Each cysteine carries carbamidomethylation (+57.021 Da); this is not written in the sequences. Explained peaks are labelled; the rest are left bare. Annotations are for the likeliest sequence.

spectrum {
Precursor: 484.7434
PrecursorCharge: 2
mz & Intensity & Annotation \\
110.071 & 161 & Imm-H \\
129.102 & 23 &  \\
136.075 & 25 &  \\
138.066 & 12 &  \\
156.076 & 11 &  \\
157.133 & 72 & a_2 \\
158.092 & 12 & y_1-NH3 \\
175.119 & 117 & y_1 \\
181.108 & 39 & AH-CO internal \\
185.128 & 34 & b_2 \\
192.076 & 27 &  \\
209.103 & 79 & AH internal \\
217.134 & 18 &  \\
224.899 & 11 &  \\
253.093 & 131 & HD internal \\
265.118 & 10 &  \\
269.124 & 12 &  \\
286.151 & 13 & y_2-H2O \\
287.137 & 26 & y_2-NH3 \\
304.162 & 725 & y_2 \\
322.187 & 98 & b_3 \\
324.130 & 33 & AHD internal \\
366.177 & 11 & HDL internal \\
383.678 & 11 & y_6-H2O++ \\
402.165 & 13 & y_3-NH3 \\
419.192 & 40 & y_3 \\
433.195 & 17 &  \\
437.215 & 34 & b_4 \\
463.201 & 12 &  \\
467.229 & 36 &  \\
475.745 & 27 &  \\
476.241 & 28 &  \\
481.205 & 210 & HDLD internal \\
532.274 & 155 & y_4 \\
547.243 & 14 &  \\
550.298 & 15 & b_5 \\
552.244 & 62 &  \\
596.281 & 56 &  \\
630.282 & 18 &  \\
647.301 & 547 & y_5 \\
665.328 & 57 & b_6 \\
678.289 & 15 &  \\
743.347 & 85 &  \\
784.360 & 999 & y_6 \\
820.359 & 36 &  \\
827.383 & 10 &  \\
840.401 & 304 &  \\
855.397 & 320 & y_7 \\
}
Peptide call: LAHDLDER
Assignment confidence: 99%
Theoretical neutral mass: 967.4723 Da | Backbone bonds with an ion: 7 of 7 | From protein: RNA-binding protein spenito (nito, Q7KMJ6) | Position in protein: 133-140 | Measured neutral mass: 967.472 Da

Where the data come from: The material is from Drosophila melanogaster. Recorded for this sample: strain: S2 cell line; material: cells; extract: anti-HA immunoprecipitate, in-gel digest. Protease for the digest: trypsin. Mass spectrometer: Orbitrap Fusion Lumos. Processing: isotope clusters collapsed and converted to charge 1; other peaks left as measured.